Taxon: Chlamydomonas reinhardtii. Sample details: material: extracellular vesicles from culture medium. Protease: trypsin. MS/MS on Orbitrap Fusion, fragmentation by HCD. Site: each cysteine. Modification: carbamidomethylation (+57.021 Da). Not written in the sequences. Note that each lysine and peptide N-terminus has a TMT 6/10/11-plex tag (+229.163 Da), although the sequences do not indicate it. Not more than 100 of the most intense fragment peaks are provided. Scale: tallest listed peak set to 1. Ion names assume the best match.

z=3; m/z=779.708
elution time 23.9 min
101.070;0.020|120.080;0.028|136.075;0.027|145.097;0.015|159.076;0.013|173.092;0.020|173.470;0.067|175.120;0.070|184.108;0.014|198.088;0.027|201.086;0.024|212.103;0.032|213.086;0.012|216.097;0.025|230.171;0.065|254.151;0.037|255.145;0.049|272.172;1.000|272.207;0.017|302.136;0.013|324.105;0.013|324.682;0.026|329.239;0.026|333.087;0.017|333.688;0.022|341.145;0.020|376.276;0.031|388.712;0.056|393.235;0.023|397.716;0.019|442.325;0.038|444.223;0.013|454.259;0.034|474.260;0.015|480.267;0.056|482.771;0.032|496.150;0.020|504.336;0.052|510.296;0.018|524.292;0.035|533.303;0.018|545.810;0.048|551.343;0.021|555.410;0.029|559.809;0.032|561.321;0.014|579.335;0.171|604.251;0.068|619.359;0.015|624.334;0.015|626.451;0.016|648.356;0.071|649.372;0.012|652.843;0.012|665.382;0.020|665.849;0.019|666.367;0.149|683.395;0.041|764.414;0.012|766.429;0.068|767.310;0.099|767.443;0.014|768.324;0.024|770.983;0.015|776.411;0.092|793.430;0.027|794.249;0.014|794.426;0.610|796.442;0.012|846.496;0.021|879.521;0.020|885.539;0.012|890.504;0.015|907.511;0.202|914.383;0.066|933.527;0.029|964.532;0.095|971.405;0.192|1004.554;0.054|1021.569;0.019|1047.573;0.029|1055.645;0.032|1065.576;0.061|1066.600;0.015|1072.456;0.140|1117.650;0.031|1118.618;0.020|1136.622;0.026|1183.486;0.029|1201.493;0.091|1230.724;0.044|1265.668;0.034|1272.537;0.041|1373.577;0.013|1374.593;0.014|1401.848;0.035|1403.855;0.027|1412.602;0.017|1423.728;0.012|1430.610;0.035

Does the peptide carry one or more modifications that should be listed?
No, there is none to report.

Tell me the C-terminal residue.
Arginine (R)

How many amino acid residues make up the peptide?
19 residues long.

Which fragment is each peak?
y1 +R at 175.120, y2 +P at 272.172, y4 +GD at 444.223, y5 +C at 604.251, y6 +Y at 767.310, y7 +F at 914.383, y8 +G at 971.405, y9 +T at 1072.456, y10 +E at 1201.493, y11 +A at 1272.537, y12 +T at 1373.577, y13 +G at 1430.610, b1 +Y at 393.235, b2 +S at 480.267, b3 +V at 579.335, b4 +S at 666.367, b5 +Q at 794.426, b6 +I at 907.511, b7 +G at 964.532, b8 +T at 1065.576, b9 +A at 1136.622, b10 +E at 1265.668, b12 +TG at 1423.728, y2-NH3 at 255.145, y10-H2O at 1183.486, y13-H2O at 1412.602, b3-H2O at 561.321, b4-H2O at 648.356, b5-H2O at 776.411, b8-H2O at 1047.573, a3 at 551.343, a5 at 766.429, internal-TA-CO at 145.097, internal-GT at 159.076, internal-TA at 173.092, internal-SQ-H2O at 198.088, internal-AE at 201.086, internal-DP at 213.086, internal-SQ at 216.097, internal-TAE at 302.136, internal-CGD at 333.087, internal-YCGD at 496.150, imm Q at 101.070, imm F at 120.080, imm Y at 136.075, tag ion at 230.171

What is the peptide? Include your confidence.
YSVSQIGTAETGFYCGDPR (high)
Looks chimeric with: VLIASGGIDGAK, 2+, precursor 779.98. Ions: y1 at 376.276, b2 at 442.325, y3 at 504.336, b3 at 555.410, y4 at 619.359, y8 at 933.527, y9 at 1004.554, y10 at 1117.650, y11 at 1230.724